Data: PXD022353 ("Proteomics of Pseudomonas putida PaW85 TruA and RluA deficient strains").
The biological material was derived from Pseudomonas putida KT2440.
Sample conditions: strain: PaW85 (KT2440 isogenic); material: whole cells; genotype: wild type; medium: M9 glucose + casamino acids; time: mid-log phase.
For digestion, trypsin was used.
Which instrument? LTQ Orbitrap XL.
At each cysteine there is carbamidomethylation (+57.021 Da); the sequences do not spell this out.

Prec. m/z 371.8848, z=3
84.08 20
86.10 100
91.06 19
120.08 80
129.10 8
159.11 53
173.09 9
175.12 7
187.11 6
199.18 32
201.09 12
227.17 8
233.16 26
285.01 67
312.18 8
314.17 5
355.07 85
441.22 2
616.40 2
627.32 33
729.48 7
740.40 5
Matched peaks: {"175.12": "y1 +R", "312.18": "y2 +H", "441.22": "y3 +E", "627.32": "y5 +SV", "314.17": "y5 2+", "740.40": "y6 +L", "233.16": "a2", "159.11": "internal SV-CO", "187.11": "internal SV", "199.18": "internal LL-CO", "227.17": "internal LL", "86.10": "imm(L/I)", "120.08": "imm(F)"}
Leading candidate: FLLLSVEHR [0.99]
Molecular formula: C52H84N14O13
Calculated mass: 1112.6342 Da
Precursor mass error: -1.5 ppm
Bond coverage: 5 of 8
Species: Pseudomonas putida
Precursor neutral mass: 1112.633 Da
Residues the ladder does not order: F1-L3, S5-V6